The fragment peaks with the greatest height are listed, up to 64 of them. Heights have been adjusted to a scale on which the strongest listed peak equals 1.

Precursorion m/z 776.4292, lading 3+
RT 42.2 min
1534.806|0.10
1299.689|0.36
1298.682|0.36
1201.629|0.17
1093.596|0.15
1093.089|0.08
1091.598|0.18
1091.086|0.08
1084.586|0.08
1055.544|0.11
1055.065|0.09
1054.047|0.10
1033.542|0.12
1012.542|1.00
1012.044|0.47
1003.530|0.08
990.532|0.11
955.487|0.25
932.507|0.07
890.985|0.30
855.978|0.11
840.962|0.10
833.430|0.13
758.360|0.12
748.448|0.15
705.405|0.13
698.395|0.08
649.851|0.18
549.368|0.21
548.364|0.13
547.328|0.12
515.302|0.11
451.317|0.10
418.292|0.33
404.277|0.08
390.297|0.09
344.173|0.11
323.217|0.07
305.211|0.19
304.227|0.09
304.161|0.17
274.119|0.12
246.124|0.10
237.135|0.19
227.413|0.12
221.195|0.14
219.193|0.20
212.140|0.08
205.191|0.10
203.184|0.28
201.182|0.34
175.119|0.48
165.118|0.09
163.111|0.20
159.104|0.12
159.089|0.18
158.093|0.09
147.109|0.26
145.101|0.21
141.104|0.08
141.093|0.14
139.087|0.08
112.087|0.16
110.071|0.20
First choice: (itraq8)-LETGAPRPPATVTNAVSWR (99%)
Mods: an iTRAQ 8-plex tag on the N-terminus; Formula: C96[13C]7H167N30[15N]O30; Monoisotopic mass: 2326.2700 Da; Precursor mass error: -1.8 ppm; Bonds covered: 9 of 18
Annotated peaks:
1534.806|0.10 <y14-NH3>
1299.689|0.36 <y12 iso1>
1298.682|0.36 <y12>
1201.629|0.17 <y11>
1093.596|0.15 <?>
1093.089|0.08 <?>
1091.598|0.18 <?>
1091.086|0.08 <?>
1084.586|0.08 <?>
1055.544|0.11 <?>
1055.065|0.09 <?>
1054.047|0.10 <?>
1033.542|0.12 <y9>
1012.542|1.00 <?>
1012.044|0.47 <?>
1003.530|0.08 <?>
990.532|0.11 <?>
955.487|0.25 <y18++>
932.507|0.07 <y8>
890.985|0.30 <b15++>
855.978|0.11 <?>
840.962|0.10 <?>
833.430|0.13 <y7>
758.360|0.12 <?>
748.448|0.15 <?>
705.405|0.13 <b4>
698.395|0.08 <b11++>
649.851|0.18 <y12++>
549.368|0.21 <?>
548.364|0.13 <?>
547.328|0.12 <?>
515.302|0.11 <b7++>
451.317|0.10 <?>
418.292|0.33 <b1>
404.277|0.08 <?>
390.297|0.09 <a1>
344.173|0.11 <y2-NH3>
323.217|0.07 <?>
305.211|0.19 <cleaved tag>
304.227|0.09 <?>
304.161|0.17 <?>
274.119|0.12 <?>
246.124|0.10 <?>
237.135|0.19 <?>
227.413|0.12 <?>
221.195|0.14 <?>
219.193|0.20 <?>
212.140|0.08 <?>
205.191|0.10 <?>
203.184|0.28 <?>
201.182|0.34 <?>
175.119|0.48 <y1>
165.118|0.09 <?>
163.111|0.20 <?>
159.104|0.12 <?>
159.089|0.18 <imm W>
158.093|0.09 <y1-NH3>
147.109|0.26 <?>
145.101|0.21 <?>
141.104|0.08 <?>
141.093|0.14 <?>
139.087|0.08 <?>
112.087|0.16 <imm R-NH3>
110.071|0.20 <?>

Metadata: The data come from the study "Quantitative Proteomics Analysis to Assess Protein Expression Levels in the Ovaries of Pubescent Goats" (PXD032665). The sample originates from Capra hircus. Recorded for this sample: strain: Anhui white goat; material: ovary; itraq mix: prepubertal and pubertal ovaries. The digestion used trypsin. Instrument = Q Exactive HF.